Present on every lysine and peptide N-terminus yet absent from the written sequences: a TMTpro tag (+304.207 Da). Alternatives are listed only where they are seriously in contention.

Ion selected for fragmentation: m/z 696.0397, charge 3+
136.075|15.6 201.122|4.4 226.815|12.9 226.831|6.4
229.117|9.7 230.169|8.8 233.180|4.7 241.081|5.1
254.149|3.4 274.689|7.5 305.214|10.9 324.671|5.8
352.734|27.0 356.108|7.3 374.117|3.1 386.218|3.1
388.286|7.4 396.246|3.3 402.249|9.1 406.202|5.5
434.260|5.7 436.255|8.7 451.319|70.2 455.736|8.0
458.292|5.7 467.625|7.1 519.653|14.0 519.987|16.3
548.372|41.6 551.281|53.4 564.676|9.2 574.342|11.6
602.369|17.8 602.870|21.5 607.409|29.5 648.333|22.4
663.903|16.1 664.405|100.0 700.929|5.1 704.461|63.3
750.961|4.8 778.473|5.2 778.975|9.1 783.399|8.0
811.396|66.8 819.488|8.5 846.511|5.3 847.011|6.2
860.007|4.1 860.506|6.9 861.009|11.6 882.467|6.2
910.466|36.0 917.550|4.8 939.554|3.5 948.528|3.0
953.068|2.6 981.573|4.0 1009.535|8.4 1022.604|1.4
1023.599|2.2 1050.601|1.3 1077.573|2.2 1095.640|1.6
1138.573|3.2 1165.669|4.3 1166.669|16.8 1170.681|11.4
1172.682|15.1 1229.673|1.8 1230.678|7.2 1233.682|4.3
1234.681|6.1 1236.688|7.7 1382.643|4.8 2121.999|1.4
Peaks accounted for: 136.075 is Imm-Y | 201.122 is VE-28 internal | 229.117 is VE internal | 254.149 is PGV internal | 305.214 is cleaved tag | 352.734 is y4^2+ | 356.108 is EED-18 internal | 374.117 is EED internal | 436.255 is b1 | 451.319 is y1 | 551.281 is b2 | 607.409 is y3 | 648.333 is b3 | 704.461 is y4 | 783.399 is a4 | 811.396 is b4 | 819.488 is y5 | 882.467 is a5 | 910.466 is b5 | 948.528 is y6 | 1009.535 is b6 | 1077.573 is y7 | 1138.573 is b7 | 1382.643 is b9
Ranking:
1) MDPYVVEEDPGVK | very high
Molecular formula: C81[13C]14H150N16[15N]4O29S
Monoisotopic mass: 2085.0949 Da
Explained intensity: 48%
Bonds covered: 11 of 12
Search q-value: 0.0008
Observed mass: 2085.097 Da
Specificity: one end was not made by the enzyme

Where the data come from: The proteins were cleaved with trypsin. The instrument used was Orbitrap Fusion Lumos.